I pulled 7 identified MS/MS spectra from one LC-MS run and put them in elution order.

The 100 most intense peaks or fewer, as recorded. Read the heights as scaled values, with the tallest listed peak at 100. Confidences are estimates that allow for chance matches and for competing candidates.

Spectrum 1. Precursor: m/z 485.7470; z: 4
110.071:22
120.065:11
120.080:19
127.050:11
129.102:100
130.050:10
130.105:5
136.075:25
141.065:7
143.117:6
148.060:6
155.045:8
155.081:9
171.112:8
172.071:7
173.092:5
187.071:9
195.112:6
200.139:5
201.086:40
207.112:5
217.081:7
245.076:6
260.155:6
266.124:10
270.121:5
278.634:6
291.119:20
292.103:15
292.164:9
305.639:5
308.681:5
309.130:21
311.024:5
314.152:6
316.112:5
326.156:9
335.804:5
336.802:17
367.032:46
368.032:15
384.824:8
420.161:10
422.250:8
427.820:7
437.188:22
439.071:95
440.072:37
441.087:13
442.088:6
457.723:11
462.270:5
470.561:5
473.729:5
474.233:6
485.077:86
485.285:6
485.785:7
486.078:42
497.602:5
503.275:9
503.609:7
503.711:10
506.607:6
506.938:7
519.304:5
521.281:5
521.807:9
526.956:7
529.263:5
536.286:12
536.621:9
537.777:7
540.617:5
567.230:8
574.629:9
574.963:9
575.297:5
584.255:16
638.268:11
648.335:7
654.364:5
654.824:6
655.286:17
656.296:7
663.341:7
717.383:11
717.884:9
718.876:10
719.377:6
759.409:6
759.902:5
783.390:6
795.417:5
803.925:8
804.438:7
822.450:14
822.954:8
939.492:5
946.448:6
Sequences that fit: {"GNHQFAKYKSFKVADEA": "firm, 99%"}
Precursor error: +0.0 ppm
Protein match: Ficolin-1 (FCN1, O00602)
Location: 213-229
Marked peaks: b2 172.071; b3 309.130; b4 437.188; b5 584.255; b6 655.286; b7 783.390; b8 946.448; b8^2 473.729; b9^2 537.777; b11^2 654.824; b12^2 718.876; b14^2 803.925; b14^3 536.286; b15^3 574.629; y2-H2O 201.086; y3-H2O 316.112; b2-NH3 155.045; b3-H2O 291.119; b3-NH3 292.103; b4-NH3 420.161; b5-NH3 567.230; b6-NH3 638.268; b9-NH3^2 529.263; b13-H2O^2 759.409; b14-NH3^2 795.417; internal SFKV 462.270; immonium H 110.071; immonium F 120.080; immonium Y 136.075; b14^3+i 536.621; b15^3+i 574.963; b15^3+2i 575.297; b12^2+i 719.377

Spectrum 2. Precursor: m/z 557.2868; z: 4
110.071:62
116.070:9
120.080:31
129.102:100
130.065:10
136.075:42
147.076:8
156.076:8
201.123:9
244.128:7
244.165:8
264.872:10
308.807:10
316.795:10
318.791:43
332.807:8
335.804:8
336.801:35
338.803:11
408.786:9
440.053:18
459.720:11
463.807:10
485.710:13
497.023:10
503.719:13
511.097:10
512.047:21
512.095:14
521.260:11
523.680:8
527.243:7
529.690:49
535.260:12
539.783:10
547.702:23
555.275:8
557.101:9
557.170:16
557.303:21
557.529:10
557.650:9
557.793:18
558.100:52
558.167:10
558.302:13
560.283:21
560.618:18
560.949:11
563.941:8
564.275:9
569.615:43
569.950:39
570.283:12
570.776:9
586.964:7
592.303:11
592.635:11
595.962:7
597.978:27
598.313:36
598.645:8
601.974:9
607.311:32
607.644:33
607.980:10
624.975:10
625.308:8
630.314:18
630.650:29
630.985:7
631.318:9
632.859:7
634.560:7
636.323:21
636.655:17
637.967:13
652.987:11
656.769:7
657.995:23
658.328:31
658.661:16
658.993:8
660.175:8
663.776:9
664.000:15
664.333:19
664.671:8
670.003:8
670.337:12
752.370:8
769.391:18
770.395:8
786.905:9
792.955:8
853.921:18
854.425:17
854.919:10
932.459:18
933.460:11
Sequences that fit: {"NGGARLAEYHAKATEHLSTLS": "good, 90%"}
Precursor error: -0.4 ppm
Protein match: Apolipoprotein A-I (APOA1, P02647)
Location: 208-228
Marked peaks: b8 769.391; b9 932.459; b10^2 535.260; b11^2 570.776; b13^2 670.337; b16^2 853.921; b16^3 569.615; b17^3 607.311; b18^3 636.323; b19^3 670.003; y2-H2O 201.123; b8-NH3 752.370; immonium H 110.071; immonium Y 136.075; b16^3+i 569.950; b16^3+2i 570.283; b17^3+i 607.644; b17^3+2i 607.980; b18^3+i 636.655; b8+i 770.395; b16^2+i 854.425; b16^2+2i 854.919; b9+i 933.460

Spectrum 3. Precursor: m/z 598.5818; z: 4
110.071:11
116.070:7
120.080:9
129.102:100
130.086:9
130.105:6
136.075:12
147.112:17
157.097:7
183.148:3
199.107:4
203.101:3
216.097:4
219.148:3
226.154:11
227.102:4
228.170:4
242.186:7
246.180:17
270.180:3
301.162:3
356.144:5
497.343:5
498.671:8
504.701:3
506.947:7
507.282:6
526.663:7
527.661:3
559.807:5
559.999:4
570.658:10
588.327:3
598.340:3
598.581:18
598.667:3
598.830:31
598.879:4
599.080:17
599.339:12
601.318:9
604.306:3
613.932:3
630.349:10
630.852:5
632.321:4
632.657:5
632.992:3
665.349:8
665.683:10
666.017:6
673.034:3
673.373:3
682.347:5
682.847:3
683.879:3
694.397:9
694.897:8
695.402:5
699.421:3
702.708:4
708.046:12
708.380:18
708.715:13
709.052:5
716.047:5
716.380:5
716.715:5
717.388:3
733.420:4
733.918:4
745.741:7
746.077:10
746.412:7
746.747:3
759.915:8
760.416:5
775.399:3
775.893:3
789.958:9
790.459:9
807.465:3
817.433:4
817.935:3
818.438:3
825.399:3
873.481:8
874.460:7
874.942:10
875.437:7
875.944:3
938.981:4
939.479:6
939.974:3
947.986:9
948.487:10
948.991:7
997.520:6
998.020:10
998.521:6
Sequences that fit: {"GVIKVFNDMKVRKSSTPEEVK": "firm, 99%"}
Precursor error: -0.4 ppm
Protein match: Cofilin-1 (CFL1, P23528)
Location: 10-30
Marked peaks: y1 147.112; y2 246.180; y5 601.318; y5^2 301.162; y11^2 630.349; y13^2 759.915; y13^3 506.947; y14^2 817.433; y15^2 874.460; y16^2 947.986; y16^3 632.321; y17^2 997.520; y17^3 665.349; y18^3 708.046; y19^3 745.741; b2 157.097; b3 270.180; b5 497.343; b8 873.481; b12^2 694.397; b18^3 673.034; b19^3 716.047; y1-NH3 130.086; y2-H2O 228.170; y16-H2O^2 938.981; y16-NH3^2 939.479; a2 129.102; a3 242.186; parent^4 598.581; internal TP 199.107; internal PE 227.102; internal PEE 356.144; immonium F 120.080; a2+i 130.105; y13^3+i 507.282; parent^4+i 598.830; parent^4+2i 599.080; y11^2+i 630.852; y16^3+i 632.657; y16^3+2i 632.992; y17^3+i 665.683; y17^3+2i 666.017; b18^3+i 673.373; b12^2+i 694.897; b12^2+2i 695.402; y18^3+i 708.380; y18^3+2i 708.715; y18^3+3i 709.052; b19^3+i 716.380; b19^3+2i 716.715; y19^3+i 746.077; y19^3+2i 746.412; y19^3+3i 746.747; y13^2+i 760.416; y14^2+i 817.935; y14^2+2i 818.438; y16-NH3^2+i 939.974; y16^2+i 948.487; y16^2+2i 948.991; y17^2+i 998.020; y17^2+2i 998.521

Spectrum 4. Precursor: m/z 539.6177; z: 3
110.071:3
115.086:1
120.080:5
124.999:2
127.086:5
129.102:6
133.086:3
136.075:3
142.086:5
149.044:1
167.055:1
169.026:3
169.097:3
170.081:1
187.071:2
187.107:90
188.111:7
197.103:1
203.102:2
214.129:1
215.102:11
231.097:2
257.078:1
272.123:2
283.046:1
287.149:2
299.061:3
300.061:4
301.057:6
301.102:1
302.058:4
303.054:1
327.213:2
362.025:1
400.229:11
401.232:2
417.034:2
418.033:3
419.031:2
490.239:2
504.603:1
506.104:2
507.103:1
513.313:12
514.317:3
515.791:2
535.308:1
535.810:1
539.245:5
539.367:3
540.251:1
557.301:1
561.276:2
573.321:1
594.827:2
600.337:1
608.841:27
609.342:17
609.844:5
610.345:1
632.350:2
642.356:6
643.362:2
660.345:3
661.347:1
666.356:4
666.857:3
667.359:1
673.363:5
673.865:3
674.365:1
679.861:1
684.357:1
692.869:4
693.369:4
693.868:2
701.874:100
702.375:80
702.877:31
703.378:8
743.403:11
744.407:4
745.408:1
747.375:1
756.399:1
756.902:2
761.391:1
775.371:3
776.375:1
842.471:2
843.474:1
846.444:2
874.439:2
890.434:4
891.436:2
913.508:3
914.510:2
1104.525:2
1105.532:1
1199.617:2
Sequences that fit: {"DVGEFRAVTELGRPA": "firm, 99%"}
Precursor error: -0.3 ppm
Protein match: HLA class II histocompatibility antigen, DP beta 1 chain (HLA-DPB1, P04440)
Location: 70-84
Marked peaks: y2 187.107; y4 400.229; y5 513.313; y6 642.356; y7 743.403; y8 842.471; y9 913.508; y10^2 535.308; y11^2 608.841; y12^2 673.363; y13^2 701.874; b2 215.102; b3 272.123; b7 775.371; b8 874.439; b10 1104.525; y2-H2O 169.097; y13-H2O^2 692.869; a7 747.375; a8 846.444; internal GE 187.071; internal TE-CO 203.102; internal GR 214.129; internal TE 231.097; internal RAV 327.213; internal GEFR 490.239; immonium F 120.080; y2+i 188.111; y4+i 401.232; y5+i 514.317; y10^2+i 535.810; y11^2+i 609.342; y11^2+2i 609.844; y11^2+3i 610.345; y6+i 643.362; y12^2+i 673.865; y12^2+2i 674.365; y13-H2O^2+i 693.369; y13-H2O^2+2i 693.868; y13^2+i 702.375; y13^2+2i 702.877; y13^2+3i 703.378; y7+i 744.407; y7+2i 745.408; b7+i 776.375; y8+i 843.474; y9+i 914.510; b10+i 1105.532

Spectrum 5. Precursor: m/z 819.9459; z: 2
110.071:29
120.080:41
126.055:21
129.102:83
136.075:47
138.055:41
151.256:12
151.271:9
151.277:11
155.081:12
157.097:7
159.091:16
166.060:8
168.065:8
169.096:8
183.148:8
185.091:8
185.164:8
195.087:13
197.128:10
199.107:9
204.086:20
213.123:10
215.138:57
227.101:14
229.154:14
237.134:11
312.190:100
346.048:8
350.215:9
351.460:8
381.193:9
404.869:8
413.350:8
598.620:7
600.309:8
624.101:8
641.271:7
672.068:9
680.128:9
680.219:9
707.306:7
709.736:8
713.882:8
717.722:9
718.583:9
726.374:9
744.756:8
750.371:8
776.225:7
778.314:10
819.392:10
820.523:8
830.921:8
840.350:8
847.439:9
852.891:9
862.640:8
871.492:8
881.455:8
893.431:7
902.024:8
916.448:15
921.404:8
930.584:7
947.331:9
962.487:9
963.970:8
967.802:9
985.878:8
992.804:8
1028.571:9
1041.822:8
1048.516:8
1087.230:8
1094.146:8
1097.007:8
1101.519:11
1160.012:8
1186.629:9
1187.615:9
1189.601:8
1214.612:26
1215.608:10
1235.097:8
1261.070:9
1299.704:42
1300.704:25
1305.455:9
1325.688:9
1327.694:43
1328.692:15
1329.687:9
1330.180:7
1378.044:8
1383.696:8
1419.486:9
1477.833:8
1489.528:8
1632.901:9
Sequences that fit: {"SPAFRIEDANLIPPV": "good, 90%"}
Precursor error: -0.3 ppm
Protein match: Thrombospondin-1 (THBS1, P07996)
Location: 56-70
Marked peaks: y2 215.138; y3 312.190; b2 185.091; b8 916.448; b10 1101.519; b11 1214.612; b12 1327.694; y2-H2O 197.128; a2 157.097; a12 1299.704; immonium F 120.080; b11+i 1215.608; a12+i 1300.704; b12+i 1328.692; b12+2i 1329.687

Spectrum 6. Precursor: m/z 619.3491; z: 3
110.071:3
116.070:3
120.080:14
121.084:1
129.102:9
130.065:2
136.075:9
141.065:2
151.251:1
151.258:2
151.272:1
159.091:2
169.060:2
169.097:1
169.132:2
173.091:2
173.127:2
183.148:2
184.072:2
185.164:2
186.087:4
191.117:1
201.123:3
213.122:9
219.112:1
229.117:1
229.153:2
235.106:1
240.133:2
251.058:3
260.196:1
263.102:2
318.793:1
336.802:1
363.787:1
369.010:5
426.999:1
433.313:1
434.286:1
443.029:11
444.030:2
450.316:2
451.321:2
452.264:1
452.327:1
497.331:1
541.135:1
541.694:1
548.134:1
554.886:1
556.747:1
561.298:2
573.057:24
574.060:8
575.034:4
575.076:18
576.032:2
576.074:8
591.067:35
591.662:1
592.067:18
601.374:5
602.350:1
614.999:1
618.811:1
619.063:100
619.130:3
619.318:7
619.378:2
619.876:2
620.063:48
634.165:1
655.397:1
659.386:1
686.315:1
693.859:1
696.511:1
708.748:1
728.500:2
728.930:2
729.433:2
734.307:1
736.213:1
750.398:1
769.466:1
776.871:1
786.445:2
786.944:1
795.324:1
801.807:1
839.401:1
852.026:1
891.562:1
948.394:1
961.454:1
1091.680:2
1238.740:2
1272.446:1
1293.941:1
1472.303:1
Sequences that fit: {"ANVDFAFSLYKQLVLK": "firm, 99%"}
Precursor error: +0.6 ppm
Protein match: Alpha-1-antichymotrypsin (SERPINA3, P01011)
Location: 52-67
Marked peaks: y2 260.196; y6 728.500; y7 891.562; y9 1091.680; y10 1238.740; y11^2 655.397; y12^2 728.930; y13^2 786.445; b2 186.087; y1-H2O 129.102; b2-NH3 169.060; immonium F 120.080; immonium Y 136.075; immonium F+i 121.084; y12^2+i 729.433; y13^2+i 786.944

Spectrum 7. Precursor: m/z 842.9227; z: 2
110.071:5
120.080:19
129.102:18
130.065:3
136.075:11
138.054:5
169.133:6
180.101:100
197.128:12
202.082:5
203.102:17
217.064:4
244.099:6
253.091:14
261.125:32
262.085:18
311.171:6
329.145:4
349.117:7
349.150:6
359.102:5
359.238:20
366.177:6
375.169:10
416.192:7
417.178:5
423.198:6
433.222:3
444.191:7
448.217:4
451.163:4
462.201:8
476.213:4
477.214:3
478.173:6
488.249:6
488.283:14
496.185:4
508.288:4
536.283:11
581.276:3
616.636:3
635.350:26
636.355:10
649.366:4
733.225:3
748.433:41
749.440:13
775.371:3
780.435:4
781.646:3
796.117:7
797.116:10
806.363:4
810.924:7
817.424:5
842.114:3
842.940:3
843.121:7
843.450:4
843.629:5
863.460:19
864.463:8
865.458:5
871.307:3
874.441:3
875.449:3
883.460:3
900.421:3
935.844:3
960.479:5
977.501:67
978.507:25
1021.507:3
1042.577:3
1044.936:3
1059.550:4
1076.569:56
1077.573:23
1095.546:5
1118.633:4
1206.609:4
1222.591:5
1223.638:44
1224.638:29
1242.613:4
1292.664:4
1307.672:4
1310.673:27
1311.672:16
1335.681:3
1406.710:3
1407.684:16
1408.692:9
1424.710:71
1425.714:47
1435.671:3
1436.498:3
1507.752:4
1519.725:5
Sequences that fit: {"IM[+15.9949]NSFVNDIFERIA": "firm, 99%"}
Precursor error: +1.1 ppm
Marked peaks: y3 359.238; y4 488.283; y5 635.350; y6 748.433; y7 863.460; y8 977.501; y9 1076.569; y10 1223.638; y11 1310.673; y12 1424.710; b2 261.125; b3 375.169; b4 462.201; y8-NH3 960.479; y9-NH3 1059.550; y10-NH3 1206.609; y11-H2O 1292.664; y12-H2O 1406.710; y12-NH3 1407.684; y13-CH4SO 1507.752; b2-CH4SO 197.128; b3-CH4SO 311.171; b4-H2O 444.191; parent-CH4SO^2 810.924; internal NS 202.082; internal M[+15.9949]N 262.085; internal VND 329.145; internal M[+15.9949]NS 349.117; internal NSF 349.150; internal NSFV 448.217; internal FVND 476.213; internal M[+15.9949]NSF 496.185; immonium F 120.080; y5+i 636.355; y6+i 749.440; y7+i 864.463; y8+i 978.507; y9+i 1077.573; y10+i 1224.638; y11+i 1311.672; y12-NH3+i 1408.692; y12+i 1425.714

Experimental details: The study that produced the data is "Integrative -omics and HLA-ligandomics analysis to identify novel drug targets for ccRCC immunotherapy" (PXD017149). Organism of origin: Homo sapiens. Recorded for this sample: material: tumor tissue; clinical group: clear cell renal cell carcinoma; extract: HLA class II peptides (Tü39 and L243 immunoprecipitation). The peptides were analyzed without enzymatic digestion. Instrument: LTQ Orbitrap, HCD.